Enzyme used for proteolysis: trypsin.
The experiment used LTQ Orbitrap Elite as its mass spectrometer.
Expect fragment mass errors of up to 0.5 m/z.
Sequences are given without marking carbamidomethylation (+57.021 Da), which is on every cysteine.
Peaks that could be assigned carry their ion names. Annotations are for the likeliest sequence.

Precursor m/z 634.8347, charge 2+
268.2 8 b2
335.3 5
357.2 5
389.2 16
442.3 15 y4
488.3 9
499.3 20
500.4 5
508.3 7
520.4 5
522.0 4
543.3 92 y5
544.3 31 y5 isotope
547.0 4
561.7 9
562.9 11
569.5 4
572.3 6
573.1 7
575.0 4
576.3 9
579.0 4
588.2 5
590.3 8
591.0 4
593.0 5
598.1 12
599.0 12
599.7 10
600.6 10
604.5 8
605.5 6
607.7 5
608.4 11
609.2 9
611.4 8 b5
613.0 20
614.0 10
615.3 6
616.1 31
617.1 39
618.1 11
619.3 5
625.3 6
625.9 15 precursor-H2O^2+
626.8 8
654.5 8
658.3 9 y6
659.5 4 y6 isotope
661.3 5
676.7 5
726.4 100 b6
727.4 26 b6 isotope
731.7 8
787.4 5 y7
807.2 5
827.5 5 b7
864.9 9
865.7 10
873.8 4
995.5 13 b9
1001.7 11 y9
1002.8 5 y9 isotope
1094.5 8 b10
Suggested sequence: (pyro)-QRTLEDTPAVR (almost certain)
Calculated mass: 1267.6521 Da
Error: +2.2 ppm
Share of listed intensity explained: 45%
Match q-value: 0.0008
Measured neutral mass: 1267.655 Da
Order not shown by the fragments: Q1-R2, T3-L4, P8-A9